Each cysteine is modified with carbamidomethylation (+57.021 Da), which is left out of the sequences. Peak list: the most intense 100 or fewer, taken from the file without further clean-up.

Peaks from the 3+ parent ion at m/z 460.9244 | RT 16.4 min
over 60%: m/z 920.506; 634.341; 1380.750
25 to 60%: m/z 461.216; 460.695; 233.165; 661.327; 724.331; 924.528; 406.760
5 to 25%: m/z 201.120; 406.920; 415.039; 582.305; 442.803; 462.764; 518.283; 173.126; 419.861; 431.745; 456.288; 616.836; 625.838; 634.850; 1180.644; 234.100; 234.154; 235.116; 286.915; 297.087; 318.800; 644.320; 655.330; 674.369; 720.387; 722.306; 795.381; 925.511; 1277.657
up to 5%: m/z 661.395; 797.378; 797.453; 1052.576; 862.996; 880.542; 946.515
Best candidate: ISQQPNEKPALR 0.99
Modifications: none
Molecular formula: C59H101N19O19
Theoretical neutral mass: 1379.7521 Da
Error: -0.5 ppm
Bonds covered: 6 of 11
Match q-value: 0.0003
From protein: Eukaryotic translation initiation factor 3 subunit M (CEY00_Acc02296, A0A2R6RYP2)
Residues: 107-118
Species: Actinidia chinensis
Neutral mass: 1379.751 Da
Residues the ladder does not order: P5-E7, P9-R12
Fragment assignments: a2 (173.126); b2 (201.120); y4 (456.288); y8 2+ (462.764); y9-NH3 2+ (518.283); y10-NH3 2+ (582.305); y11-NH3 2+ (625.838); y11 2+ (634.341); b7 (797.378); y8 (924.528); y9 (1052.576); y10 (1180.644); p (1380.750)

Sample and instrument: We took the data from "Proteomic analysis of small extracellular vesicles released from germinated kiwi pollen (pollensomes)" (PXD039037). The origin of the sample is Actinidia chinensis. EVs pelleted by ultracentrifugation (100000 g) from germination medium, lysed in RIPA, S-trap trypsin digestion, RP-HPLC (C18 microflow) on TripleTOF 6600+, data-dependent acquisition (Top 30). Proteins were cut into peptides with trypsin. For these measurements the instrument was TripleTOF 6600.